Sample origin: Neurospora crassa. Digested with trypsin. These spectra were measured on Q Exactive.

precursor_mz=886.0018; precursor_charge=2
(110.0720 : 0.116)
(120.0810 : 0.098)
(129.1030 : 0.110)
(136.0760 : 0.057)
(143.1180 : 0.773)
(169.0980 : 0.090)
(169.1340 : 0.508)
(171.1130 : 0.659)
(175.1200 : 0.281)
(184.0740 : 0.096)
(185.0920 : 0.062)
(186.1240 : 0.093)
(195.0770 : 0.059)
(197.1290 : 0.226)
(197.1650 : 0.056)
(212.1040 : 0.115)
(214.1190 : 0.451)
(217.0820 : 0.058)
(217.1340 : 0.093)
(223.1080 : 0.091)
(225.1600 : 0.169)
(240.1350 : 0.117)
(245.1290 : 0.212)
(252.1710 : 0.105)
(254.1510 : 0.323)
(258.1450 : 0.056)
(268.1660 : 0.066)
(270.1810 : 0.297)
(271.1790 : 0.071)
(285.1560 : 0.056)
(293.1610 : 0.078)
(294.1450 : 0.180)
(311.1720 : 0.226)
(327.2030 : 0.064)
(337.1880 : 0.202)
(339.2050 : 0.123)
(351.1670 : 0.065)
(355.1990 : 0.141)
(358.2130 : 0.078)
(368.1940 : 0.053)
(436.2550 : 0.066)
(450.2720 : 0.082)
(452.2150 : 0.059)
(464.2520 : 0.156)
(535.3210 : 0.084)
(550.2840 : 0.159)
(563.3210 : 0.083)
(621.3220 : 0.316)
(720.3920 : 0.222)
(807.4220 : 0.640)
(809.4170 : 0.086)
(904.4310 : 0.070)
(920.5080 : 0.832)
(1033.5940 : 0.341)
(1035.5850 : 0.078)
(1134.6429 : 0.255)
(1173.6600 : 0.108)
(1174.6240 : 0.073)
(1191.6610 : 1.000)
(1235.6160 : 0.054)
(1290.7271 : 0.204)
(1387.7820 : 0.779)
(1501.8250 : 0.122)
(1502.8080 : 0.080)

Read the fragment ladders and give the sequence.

Precursor at m/z 886.0018 and 2+, hence neutral mass 1769.989 Da.

Reading the y ions from the C-terminus, with water plus a proton (19.018) as the start:
y1 175.1200: +156.1022 = R
y? 550.2840: +375.1640 = a stretch that the mass alone does not identify
y? 621.3220: +71.0380 = A
y? 720.3920: +99.0700 = V
y? 807.4220: +87.0300 = S
y? 920.5080: +113.0860 = L/I
y? 1033.5940: +113.0860 = L/I
y? 1134.6429: +101.0489 = T
y? 1191.6610: +57.0181 = G
y? 1290.7271: +99.0661 = V
y? 1387.7820: +97.0549 = P
y? 1501.8250: +114.0430 = N
What remains between the final y ion and the whole peptide (MH+)? 269.17 = a gap, perhaps L/I + R

Here is the b series, read from the N-terminus and starting from a proton (1.007):
b2 171.1130: +170.1057 = a gap, perhaps A + V, or G + L/I
b3 270.1810: +99.0680 = V

Combined: [gap 170.1057]VNPVGTLLSVA[gap 375.1640]R. These steps give only the mass of each gap. Mass does not tell L from I, so L stands for either.

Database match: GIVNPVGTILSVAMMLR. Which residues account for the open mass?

- GI: calculated 170.106, observed 170.1057
- MML: calculated 375.165, observed 375.1640
Whole peptide: calculated 1769.990 Da, measured 1769.989.

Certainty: 0.99
Peaks accounted for:
1191.6610,y11
920.5080,y8
1387.7820,y13
143.1180,a2
171.1130,b2
807.4220,y7
169.1340,int PV-28
214.1190,int VN
1033.5940,y9
254.1510,int PVG
621.3220,y5
270.1810,b3
175.1200,y1
1134.6429,y10
197.1290,int PV
311.1720,int VNP
720.3920,y6
1290.7271,y12
550.2840,y4
464.2520,b5-17
355.1990,int PVGT
1501.8250,y14
240.1350,int VGT-18
212.1040,int NP
1173.6600,y11-18
252.1710,b3-18
186.1240,int VN-28
563.3210,b6-17
1174.6240,y11-17
271.1790,y2-17
327.2030,int IVN
258.1450,int VGT
368.1940,int NPVG